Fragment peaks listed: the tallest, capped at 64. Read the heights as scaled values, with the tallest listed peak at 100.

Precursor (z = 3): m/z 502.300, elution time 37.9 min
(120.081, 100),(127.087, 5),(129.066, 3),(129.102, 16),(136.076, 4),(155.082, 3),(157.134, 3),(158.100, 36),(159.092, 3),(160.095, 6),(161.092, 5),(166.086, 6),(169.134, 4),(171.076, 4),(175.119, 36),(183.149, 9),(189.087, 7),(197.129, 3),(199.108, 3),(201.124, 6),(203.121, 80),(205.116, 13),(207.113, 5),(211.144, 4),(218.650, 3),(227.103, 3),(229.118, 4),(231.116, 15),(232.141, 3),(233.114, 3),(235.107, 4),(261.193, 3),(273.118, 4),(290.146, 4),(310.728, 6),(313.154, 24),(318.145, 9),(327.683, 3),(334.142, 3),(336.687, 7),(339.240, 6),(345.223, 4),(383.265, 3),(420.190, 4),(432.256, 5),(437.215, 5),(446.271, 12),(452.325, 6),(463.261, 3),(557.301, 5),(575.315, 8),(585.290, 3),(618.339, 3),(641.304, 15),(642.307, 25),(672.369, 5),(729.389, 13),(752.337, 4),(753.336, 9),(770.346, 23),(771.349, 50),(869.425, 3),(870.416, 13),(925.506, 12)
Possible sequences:
1) GAPIKIPVGPETLGR, 99%
Modified residues: none
Theoretical neutral mass: 1503.8773 Da
Intensity explained: 16%
Source protein: ATP synthase F(1) complex catalytic subunit beta, mitochondrial (Atp5f1b, P56480)
Cleavage: one end was not made by the enzyme
Stretches of unproven order: G1-A2, P3-I6, P7-V8
Explained peaks: 175.12 y1 | 729.39 y7 | 925.51 y9 | 446.27 y4 | 575.32 y5 | 336.69 y6(2+) | 557.30 y5-H2O | 672.37 y6 | 345.22 y3 | 129.07 b2 | 232.14 y2 | 463.26 y9(2+) | 327.68 y6-H2O(2+)

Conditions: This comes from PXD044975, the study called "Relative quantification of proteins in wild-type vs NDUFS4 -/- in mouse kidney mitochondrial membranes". Sample species: Mus musculus. Sample conditions: material: kidney mitochondrial membranes; genotype: Ndufs4 knockout (-/-); health: Leigh syndrome model; time: age 4-5 weeks. Proteolytic enzyme: trypsin. How were the spectra acquired? On Q Exactive HF, using HCD.